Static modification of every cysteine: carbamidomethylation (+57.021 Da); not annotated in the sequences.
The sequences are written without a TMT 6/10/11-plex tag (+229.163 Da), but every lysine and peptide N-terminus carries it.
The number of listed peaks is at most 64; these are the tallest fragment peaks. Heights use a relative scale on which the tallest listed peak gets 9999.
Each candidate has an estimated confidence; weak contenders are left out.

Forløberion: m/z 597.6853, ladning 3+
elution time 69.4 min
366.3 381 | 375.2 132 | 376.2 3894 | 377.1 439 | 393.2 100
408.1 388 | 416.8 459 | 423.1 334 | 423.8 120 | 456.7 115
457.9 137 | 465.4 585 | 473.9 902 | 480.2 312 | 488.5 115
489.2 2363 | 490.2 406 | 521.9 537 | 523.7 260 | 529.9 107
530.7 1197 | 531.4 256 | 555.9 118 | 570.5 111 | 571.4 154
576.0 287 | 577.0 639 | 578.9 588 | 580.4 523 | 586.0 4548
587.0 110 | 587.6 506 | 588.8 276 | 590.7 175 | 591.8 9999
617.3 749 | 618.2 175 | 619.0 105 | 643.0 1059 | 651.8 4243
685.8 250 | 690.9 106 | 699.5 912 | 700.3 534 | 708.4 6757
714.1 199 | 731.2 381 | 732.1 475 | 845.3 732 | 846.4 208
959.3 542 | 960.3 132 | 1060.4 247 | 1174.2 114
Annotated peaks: 376.2 is y1 +K, 489.2 is y2 +L, 617.3 is y3 +Q, 731.2 is y4 +N, 366.3 is y4^2+, 416.8 is y5^2+ +T, 473.9 is y6^2+ +N, 490.2 is b2 +YP, 845.3 is b5 +ELL, 423.1 is b5^2+, 959.3 is b6 +N, 480.2 is b6^2+, 1060.4 is b7 +T, 587.6 is b8^2+ +N, 708.4 is b10^2+ +QL, 530.7 is b7^2+ or y7^2+, 643.0 is b9-18^2+ or y9-17^2+, 651.8 is b9^2+ or y9^2+, 699.5 is b10-18^2+ or y10^2+, 591.8 is precursor-18^3+, 377.1 is y1 isotope, 618.2 is y3 isotope, 846.4 is b5 isotope, 960.3 is b6 isotope
Proposed sequence: YPELLNTNQLK
ID confidence: very strong
Precursor mass error: -0.2 ppm | Intensity explained: 75% | Cleavages seen: 7 of 10 | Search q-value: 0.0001 | Measured neutral mass: 1790.034 Da | Order not fixed by the main ion series: Y1-P2, E3-L5

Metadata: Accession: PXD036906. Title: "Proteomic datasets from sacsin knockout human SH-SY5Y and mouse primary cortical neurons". Biological source: Mus musculus. The digest was prepared with trypsin. Ion dissociation was performed by CID. Expect fragment mass errors of up to 0.5 m/z.